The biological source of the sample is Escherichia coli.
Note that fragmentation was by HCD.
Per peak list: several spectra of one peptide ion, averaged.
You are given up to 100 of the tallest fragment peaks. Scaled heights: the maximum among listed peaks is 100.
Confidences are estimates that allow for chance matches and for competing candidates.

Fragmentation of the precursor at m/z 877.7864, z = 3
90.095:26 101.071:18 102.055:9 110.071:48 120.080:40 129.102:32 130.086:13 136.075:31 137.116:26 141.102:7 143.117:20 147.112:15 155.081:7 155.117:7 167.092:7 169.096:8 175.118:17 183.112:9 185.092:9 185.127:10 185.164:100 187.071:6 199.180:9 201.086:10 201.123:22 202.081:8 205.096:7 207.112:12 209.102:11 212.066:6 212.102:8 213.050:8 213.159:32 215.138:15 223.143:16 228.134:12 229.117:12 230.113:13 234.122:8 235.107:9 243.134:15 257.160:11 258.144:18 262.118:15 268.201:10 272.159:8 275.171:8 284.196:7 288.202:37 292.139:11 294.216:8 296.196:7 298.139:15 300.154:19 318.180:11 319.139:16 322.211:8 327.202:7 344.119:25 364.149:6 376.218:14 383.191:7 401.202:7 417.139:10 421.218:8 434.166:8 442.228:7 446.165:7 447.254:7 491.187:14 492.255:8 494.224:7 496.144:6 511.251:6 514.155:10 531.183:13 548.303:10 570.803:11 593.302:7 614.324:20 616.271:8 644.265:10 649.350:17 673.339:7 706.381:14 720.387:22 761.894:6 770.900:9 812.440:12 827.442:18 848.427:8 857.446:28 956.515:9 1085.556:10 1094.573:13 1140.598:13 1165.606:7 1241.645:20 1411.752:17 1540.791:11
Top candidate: VINDNFGIIEGLM(cam)TTVHATTATQK
Match probability: 90%
Competing matches: VINDNFGIIE(cam)GLMTTVHATTATQK (5%)
Localization is not certain.
Theoretical neutral mass: 2630.3374 Da | Backbone bonds with an ion: 12 of 23 | Protein: Glyceraldehyde-3-phosphate dehydrogenase A (gapA, P0A9B2) | Taxon: Escherichia coli
Assignments for the leading candidate:
- 185.164: a2
- 110.071: imm. H
- 120.080: imm. F
- 129.102: y1-H2O
- 213.159: b2
- 857.446: y8
- 344.119: int NDN
- 720.387: y7
- 300.154: int IEG
- 101.071: imm. Q
- 258.144: y2-NH3
- 649.350: y6
- 319.139: int NFG
- 147.112: y1
- 491.187: int NDNF
- 376.218: y3
- 1140.598: y11-H2O
- 130.086: y1-NH3
- 570.803: y11-H2O(2+)
- 257.160: y2-H2O
- 318.180: int FGI
- 548.303: y5
- 956.515: y9
- 102.055: imm. E
- 275.171: y2
- 434.166: int DNFG
- 327.202: b3
- 442.228: b4
- 447.254: y4
- 284.196: int GII